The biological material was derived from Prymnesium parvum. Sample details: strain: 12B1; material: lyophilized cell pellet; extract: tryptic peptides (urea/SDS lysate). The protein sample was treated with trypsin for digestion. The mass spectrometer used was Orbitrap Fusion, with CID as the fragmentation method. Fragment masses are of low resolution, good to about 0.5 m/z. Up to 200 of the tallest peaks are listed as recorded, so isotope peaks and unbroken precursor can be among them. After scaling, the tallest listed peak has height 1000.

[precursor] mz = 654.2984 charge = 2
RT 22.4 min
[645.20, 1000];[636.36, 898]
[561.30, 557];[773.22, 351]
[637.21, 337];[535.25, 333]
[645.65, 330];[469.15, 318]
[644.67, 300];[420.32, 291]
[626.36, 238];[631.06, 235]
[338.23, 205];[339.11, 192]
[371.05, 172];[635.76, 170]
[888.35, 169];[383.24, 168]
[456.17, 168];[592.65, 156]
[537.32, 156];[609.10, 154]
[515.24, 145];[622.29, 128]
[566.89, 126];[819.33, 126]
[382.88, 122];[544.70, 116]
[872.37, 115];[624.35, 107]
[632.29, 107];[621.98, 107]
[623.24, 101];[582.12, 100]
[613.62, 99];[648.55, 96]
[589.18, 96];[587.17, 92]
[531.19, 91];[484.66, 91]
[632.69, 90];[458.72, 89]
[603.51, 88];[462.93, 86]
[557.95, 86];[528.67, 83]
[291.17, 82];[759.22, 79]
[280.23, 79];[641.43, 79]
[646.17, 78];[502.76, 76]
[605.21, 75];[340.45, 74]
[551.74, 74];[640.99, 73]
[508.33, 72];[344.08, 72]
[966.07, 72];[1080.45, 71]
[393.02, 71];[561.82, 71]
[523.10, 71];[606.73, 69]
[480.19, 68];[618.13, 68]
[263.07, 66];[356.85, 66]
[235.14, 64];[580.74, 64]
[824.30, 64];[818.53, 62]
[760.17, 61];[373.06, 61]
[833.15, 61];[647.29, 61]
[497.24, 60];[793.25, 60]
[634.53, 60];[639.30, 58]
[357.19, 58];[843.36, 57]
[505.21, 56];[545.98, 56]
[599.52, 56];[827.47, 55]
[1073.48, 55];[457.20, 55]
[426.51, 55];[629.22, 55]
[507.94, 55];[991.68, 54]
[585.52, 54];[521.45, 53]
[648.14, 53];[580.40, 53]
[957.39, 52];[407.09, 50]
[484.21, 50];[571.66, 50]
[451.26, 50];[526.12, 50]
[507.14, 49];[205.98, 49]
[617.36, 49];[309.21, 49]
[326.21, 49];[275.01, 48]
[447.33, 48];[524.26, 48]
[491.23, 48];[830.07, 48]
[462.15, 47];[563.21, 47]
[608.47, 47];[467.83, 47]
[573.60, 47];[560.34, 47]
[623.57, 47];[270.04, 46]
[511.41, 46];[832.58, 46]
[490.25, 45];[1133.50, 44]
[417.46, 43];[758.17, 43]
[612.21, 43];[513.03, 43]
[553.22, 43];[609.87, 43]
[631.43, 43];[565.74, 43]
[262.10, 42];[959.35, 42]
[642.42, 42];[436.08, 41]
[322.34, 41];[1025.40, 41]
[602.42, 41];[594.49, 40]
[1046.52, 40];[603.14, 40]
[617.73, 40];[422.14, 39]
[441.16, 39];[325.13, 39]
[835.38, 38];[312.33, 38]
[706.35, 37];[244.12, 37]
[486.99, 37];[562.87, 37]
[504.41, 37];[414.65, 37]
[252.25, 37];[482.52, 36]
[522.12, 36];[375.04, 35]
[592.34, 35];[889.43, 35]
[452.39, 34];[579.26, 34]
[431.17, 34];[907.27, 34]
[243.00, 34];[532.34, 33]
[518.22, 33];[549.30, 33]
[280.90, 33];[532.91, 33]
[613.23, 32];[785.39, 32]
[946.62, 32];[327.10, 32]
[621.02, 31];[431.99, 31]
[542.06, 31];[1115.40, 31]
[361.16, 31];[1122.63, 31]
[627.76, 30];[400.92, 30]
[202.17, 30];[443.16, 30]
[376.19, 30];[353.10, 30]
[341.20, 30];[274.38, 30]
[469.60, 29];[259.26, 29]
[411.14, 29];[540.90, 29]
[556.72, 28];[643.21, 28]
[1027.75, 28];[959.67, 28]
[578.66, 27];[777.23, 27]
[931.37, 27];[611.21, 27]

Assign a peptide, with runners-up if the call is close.
FSNSSHIDASSR [0.99]

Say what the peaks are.
235.14 [b2], 262.10 [y2], 420.32 [y4], 505.21 [b5-H2O], 535.25 [y5], 537.32 [y10^2], 645.20 [precursor-H2O^2], 648.55 [y6], 773.22 [b7], 785.39 [y7], 872.37 [y8], 888.35 [b8], 889.43 [b8+i], 1046.52 [b10], 1073.48 [y10], 1133.50 [b11]

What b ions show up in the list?
b2, b7, b8, b10 and b11.

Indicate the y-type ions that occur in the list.
y2, y4, y5, y6, y7, y8 and y10.